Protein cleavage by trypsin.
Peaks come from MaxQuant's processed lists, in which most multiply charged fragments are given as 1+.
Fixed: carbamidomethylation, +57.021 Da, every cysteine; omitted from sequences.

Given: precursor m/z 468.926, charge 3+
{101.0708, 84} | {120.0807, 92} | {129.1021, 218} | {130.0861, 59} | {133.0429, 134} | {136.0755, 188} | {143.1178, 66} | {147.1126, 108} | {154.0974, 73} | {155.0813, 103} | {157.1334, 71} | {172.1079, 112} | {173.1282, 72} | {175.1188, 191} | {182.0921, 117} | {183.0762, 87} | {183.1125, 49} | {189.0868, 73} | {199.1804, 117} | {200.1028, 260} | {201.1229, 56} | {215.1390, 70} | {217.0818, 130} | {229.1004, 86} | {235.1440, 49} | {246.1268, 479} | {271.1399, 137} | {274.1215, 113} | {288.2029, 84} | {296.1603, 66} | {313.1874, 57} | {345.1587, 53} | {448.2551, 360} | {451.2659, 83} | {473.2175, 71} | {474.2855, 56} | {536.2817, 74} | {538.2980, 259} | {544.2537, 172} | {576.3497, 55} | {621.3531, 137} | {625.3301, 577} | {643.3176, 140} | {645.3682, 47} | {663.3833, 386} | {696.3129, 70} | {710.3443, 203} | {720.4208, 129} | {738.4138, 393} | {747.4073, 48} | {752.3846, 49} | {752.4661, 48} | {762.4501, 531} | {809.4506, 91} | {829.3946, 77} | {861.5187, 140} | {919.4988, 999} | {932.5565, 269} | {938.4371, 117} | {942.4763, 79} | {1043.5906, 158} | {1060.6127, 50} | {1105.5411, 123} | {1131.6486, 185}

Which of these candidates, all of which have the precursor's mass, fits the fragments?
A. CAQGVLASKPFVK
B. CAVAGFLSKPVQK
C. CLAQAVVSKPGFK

C, peptide CLAQAVVSKPGFK.

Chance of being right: 99%
Fragment assignments:
- y7, 762.4501
- a2, 246.1268
- y6, 663.3833
- y4, 448.2551
- y9, 932.5565
- y1-H2O, 129.1021
- y11, 1131.6486
- b5, 544.2537
- y10-NH3, 1043.5906
- b6, 643.3176
- y8, 861.5187
- internal AQA, 271.1399
- a1, 133.0429
- b2, 274.1215
- y1, 147.1126
- imm F, 120.0807
- imm Q, 101.0708
- b4, 473.2175
- y1-NH3, 130.0861
- internal LAQ, 313.1874
- y5, 576.3497
- b3, 345.1587
- y10, 1060.6127
- y6-H2O, 645.3682